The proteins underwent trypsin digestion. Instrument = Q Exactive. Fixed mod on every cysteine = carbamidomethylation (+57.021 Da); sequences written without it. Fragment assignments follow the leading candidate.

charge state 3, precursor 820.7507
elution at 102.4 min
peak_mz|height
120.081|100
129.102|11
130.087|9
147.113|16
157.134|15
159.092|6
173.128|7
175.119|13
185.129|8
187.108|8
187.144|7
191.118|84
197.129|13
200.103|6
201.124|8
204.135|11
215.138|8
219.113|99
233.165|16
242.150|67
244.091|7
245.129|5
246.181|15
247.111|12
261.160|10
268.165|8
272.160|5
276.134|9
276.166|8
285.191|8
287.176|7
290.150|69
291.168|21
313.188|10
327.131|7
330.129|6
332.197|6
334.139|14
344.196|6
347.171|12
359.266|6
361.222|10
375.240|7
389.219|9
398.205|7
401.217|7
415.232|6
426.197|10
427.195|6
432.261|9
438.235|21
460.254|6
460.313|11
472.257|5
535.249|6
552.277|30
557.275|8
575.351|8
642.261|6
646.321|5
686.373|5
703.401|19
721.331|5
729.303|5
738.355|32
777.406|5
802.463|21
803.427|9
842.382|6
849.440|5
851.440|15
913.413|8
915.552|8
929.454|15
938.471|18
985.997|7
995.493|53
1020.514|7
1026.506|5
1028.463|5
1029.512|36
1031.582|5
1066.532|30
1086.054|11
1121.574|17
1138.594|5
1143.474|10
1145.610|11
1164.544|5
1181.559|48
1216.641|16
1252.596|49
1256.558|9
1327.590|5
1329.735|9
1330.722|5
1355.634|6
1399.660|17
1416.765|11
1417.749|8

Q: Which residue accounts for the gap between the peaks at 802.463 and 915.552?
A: A gap of 113.089 fits leucine or isoleucine (L/I), residue mass 113.084.

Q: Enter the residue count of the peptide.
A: 23 residues in total.

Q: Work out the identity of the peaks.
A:
  147.11 y1 +K
  246.18 y2 +V
  359.27 y3 +L
  460.31 y4 +T
  703.40 y6 +QD
  802.46 y7 +V
  915.55 y8 +L
  1145.61 y10 +DD
  1216.64 y11 +A
  1329.74 y12 +L
  1416.77 y13 +S
  777.41 y14^2 +H
  849.44 y16^2 +GS
  929.45 y17^2 +C
  986.00 y18^2 +L
  1029.51 y19^2 +S
  1086.05 y20^2 +I
  1121.57 y21^2 +A
  219.11 b2 +AF
  290.15 b3 +A
  129.10 y1-H2O
  130.09 y1-NH3
  686.37 y6-NH3
  1020.51 y19-H2O^2
  472.26 b5-H2O
  191.12 a2
  157.13 AI-CO internal
  173.13 IS-CO internal
  185.13 AI internal
  187.14 TL-CO internal
  197.13 TL-H2O internal
  201.12 IS internal
  215.14 TL internal
  244.09 QD internal
  272.16 AIS internal
  332.20 FAI internal
  120.08 Imm-F

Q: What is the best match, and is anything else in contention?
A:
#1 AFAISLCGSHSLADDLVQDTLVK	0.99